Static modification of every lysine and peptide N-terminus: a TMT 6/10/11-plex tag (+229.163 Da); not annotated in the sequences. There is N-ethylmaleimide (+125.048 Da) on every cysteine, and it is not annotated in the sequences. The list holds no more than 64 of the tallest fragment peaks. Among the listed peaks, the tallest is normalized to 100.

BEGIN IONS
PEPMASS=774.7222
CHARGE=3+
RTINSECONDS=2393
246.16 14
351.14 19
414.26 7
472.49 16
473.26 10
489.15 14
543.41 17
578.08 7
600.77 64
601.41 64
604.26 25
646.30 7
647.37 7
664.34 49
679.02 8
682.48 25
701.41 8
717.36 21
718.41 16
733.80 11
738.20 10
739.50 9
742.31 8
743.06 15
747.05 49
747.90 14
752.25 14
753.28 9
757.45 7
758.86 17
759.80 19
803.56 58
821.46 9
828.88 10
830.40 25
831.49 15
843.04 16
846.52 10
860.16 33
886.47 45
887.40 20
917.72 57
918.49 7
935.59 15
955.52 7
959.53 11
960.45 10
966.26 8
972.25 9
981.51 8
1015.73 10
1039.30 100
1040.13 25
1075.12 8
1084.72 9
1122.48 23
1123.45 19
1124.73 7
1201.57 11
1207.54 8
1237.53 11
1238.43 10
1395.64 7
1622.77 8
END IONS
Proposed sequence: RAEDGS(+27.99)VIDYELIDQDAR [moderate, 80%]; alternatively anything else [very low, 20%]
Observed mass: 2321.145 Da
Marked peaks: [(246.16, "y2+"), (351.14, "b4++"), (489.15, "y4+"), (543.41, "b8++"), (600.77, "b9++"), (604.26, "y5+"), (682.48, "b10++"), (701.41, "b4+"), (717.36, "y6+"), (747.05, "b11++"), (803.56, "b12++"), (830.40, "y7+"), (831.49, "y7+ iso1"), (860.16, "b13++"), (917.72, "b14++"), (955.52, "b7-NH3+"), (959.53, "y8+"), (981.51, "b15++"), (1039.30, "b16++"), (1122.48, "y9+"), (1123.45, "y9+ iso1"), (1237.53, "y10+"), (1238.43, "y10+ iso1")]

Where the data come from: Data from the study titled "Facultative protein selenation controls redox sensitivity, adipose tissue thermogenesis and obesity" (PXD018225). Sample: Mus musculus. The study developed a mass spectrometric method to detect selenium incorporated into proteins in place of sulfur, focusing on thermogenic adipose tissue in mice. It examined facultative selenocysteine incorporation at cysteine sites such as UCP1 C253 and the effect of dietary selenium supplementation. The proteins were cleaved with trypsin. Fragment spectra were generated by CID and measured on LTQ Orbitrap Velos. The fragment scans are low resolution (about ±0.5 m/z).